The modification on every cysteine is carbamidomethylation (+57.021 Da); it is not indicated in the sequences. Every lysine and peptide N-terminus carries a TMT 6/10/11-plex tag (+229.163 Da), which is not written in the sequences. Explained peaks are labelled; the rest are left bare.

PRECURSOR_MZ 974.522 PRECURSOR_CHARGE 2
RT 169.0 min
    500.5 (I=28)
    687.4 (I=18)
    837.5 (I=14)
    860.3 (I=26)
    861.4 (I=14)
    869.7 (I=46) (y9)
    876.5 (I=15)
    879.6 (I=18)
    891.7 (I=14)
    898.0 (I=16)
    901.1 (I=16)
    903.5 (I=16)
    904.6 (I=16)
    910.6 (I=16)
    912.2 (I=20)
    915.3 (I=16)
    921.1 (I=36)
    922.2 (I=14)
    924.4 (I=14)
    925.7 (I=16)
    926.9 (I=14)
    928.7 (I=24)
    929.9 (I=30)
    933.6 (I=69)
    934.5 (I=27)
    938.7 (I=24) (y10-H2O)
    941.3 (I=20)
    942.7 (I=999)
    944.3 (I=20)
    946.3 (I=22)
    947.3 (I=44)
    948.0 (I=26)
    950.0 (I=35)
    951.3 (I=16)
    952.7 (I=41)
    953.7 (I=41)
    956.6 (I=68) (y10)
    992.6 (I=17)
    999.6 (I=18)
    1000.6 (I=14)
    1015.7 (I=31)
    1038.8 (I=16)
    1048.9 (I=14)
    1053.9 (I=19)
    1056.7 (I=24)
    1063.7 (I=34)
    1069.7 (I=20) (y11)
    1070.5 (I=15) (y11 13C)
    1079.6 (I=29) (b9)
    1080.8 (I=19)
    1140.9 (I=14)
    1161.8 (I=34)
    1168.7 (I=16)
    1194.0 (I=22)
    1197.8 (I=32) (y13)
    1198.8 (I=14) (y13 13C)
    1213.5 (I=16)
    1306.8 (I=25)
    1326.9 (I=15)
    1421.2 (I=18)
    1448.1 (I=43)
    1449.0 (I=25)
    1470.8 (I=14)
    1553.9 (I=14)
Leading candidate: TM(+15.99)GSEGALSPGGVASLLR
Certainty: fairly confident
Modified residues: oxidation on M2
Elemental formula: C79[13C]4H143N22[15N]O28S
Monoisotopic mass: 1947.0298 Da
Share of listed intensity explained: 10%
Protein: Complement C4-B (C4b, P01029)
Location: 984-1001
Taxon: Mus musculus
Observed mass: 1947.029 Da
Termini: one end was not made by the enzyme
Residues whose order the peaks leave open: T1-E5, G6-A7, P10-R18

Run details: Organism(s): Mus musculus. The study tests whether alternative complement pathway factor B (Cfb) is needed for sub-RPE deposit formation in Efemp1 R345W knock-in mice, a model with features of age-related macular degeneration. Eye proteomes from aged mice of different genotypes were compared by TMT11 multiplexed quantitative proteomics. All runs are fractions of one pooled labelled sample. Enzymatic digestion was performed using trypsin. Fragmentation was carried out by CID, with Orbitrap Fusion Lumos as the instrument. Fragment tolerance: 0.5 m/z.